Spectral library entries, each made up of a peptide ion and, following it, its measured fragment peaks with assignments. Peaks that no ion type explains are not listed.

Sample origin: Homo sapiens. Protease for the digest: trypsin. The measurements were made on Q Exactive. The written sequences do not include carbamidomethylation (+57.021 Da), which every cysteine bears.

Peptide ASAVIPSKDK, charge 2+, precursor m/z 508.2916
141.066 = 36 (b2-H2O)
143.118 = 71 (int AV-CO)
147.112 = 94 (y1)
159.076 = 101 (b2)
171.113 = 48 (int AV)
212.102 = 218 (b3-H2O)
216.134 = 29 (int SK)
230.113 = 135 (b3)
240.134 = 24 (int SAV-H2O)
258.146 = 83 (int SAV)
301.187 = 217 (a4)
311.171 = 21 (b4-H2O)
313.186 = 70 (int PSK)
329.182 = 205 (b4)
344.205 = 19 (y6^2)
428.215 = 62 (int PSKD)
472.777 = 38 (y9^2)
477.268 = 56 (y4)
556.314 = 67 (y5-H2O)
574.319 = 1000 (y5)
687.406 = 460 (y6)
786.471 = 153 (y7)
857.513 = 150 (y8)
Match probability: 0.99

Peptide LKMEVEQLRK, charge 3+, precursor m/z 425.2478
147.113 = 226 (y1)
242.185 = 71 (b2)
488.255 = 102 (int KMEV)
508.263 = 73 (y8-NH3^2)
544.360 = 174 (y4)
580.823 = 453 (y9^2)
673.398 = 365 (y5)
772.465 = 405 (y6)
883.495 = 95 (y7-H2O)
901.511 = 354 (y7)
1032.547 = 1000 (y8)
Match probability: 0.99